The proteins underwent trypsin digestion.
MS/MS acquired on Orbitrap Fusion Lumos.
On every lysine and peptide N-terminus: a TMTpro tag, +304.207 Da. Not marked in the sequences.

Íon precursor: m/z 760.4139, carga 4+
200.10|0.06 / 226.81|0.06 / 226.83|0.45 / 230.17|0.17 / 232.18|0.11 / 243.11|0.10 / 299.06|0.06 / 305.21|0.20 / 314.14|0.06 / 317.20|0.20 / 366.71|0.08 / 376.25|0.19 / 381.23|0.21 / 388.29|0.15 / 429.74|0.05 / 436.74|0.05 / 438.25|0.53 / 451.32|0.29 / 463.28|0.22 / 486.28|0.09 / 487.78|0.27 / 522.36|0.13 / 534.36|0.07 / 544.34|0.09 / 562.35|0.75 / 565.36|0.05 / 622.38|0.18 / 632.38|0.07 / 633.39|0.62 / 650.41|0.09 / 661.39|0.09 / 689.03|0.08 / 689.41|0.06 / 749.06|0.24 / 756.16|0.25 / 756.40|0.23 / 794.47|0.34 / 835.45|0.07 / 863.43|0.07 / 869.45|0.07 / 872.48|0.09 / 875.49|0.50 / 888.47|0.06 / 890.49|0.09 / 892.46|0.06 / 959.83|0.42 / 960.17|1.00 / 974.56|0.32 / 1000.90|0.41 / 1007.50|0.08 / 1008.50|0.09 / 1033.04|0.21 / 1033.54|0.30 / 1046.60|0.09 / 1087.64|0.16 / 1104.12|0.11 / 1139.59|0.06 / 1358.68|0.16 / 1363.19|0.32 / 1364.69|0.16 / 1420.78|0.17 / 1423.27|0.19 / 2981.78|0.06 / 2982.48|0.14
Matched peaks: 451.32: y1 | 565.36: y2 | 622.38: y3 | 794.47: y5 | 1033.04: y13++ | 689.03: y13+++ | 1139.59: y15++ | 888.47: y19+++ | 376.25: b1 | 463.28: b2 | 562.35: b3 | 633.39: b4 | 875.49: b6 | 974.56: b7 | 1087.64: b8 | 1046.60: b14++ | 544.34: b3-H2O | 534.36: a3 | 756.16: precursor-NH3++++ | 314.14: int. AQN | 305.21: intact tag | 756.40: precursor-NH3++++ isotope | 1033.54: y13++ isotope
Peptide: ASVAQNVILNETKDDATGNK with a potassium ion in place of a proton (+37.956 Da) (unlocalised), probability 0.90
Protein: Major outer membrane protein (Bd0427, Q6MQN4)
Position in protein: 286-305
Species: Bdellovibrio bacteriovorus